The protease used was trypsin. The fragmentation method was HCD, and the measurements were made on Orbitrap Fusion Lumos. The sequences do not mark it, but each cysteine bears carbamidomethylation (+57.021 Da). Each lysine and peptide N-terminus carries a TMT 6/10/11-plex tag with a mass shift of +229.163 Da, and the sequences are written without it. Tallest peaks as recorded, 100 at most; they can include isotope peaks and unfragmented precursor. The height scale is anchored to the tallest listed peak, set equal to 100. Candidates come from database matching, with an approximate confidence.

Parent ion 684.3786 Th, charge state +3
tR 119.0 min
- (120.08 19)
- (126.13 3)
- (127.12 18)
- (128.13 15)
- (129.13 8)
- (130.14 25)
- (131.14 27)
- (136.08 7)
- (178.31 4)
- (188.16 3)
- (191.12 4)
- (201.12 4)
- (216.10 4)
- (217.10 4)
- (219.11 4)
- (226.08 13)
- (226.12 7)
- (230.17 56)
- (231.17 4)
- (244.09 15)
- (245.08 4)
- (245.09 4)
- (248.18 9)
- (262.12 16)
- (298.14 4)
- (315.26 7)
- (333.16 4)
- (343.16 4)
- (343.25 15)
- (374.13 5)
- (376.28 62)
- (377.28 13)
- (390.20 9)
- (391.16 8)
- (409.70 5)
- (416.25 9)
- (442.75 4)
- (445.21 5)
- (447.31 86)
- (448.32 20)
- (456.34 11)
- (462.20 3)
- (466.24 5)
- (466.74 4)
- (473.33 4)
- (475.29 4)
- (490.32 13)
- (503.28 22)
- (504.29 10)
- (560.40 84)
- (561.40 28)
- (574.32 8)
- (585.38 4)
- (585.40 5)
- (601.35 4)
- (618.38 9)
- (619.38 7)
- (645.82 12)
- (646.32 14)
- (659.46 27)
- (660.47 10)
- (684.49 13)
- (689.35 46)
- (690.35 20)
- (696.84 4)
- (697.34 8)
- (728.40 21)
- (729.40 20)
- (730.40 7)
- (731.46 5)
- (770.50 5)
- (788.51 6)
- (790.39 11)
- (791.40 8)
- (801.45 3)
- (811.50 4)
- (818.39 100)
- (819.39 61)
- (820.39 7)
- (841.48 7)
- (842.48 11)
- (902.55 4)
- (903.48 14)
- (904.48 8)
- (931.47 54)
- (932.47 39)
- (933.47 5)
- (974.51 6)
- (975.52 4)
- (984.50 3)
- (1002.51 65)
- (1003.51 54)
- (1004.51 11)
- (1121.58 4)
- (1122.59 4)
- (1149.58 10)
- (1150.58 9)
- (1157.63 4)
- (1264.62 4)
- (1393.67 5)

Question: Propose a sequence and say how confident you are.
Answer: WGTDELAFNEVLAK
Estimated probability: 99%
Next best: none close

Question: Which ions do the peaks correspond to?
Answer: 818.39 is b5, 447.31 is y2, 560.40 is y3, 1002.51 is b7, 376.28 is y1, 819.39 is b5 13C, 230.17 is cleaved tag, 931.47 is b6, 1003.51 is b7 13C, 689.35 is b4, 932.47 is b6 13C, 561.40 is y3 13C, 659.46 is y4, 131.14 is tag reporter, 130.14 is tag reporter, 448.32 is y2 13C, 690.35 is b4 13C, 120.08 is Imm-F, 127.12 is tag reporter, 262.12 is internal FN, 128.13 is tag reporter, 244.09 is internal NE, 903.48 is a6, 226.08 is internal NE-H2O, 377.28 is y1 13C, 1004.51 is b7 13C2, 790.39 is a5, 660.47 is y4 13C, 1149.58 is b8, 1150.58 is b8 13C, 416.25 is b1, 129.13 is tag reporter, 791.40 is a5 13C, 574.32 is b3, 391.16 is internal FNE, 904.48 is a6 13C, 820.39 is b5 13C2, 788.51 is y5, 974.51 is a7, 770.50 is y5-H2O, 933.47 is b6 13C2, 975.52 is a7 13C, 191.12 is internal AF-CO, 902.55 is y6, 333.16 is internal AFN, 231.17 is cleaved tag 13C, 216.10 is internal NE-CO, 1122.59 is a8 13C, 219.11 is internal AF, 1121.58 is a8, 245.08 is internal DE, 343.16 is internal NEV, 462.20 is internal AFNE, 126.13 is tag reporter, 984.50 is b7-H2O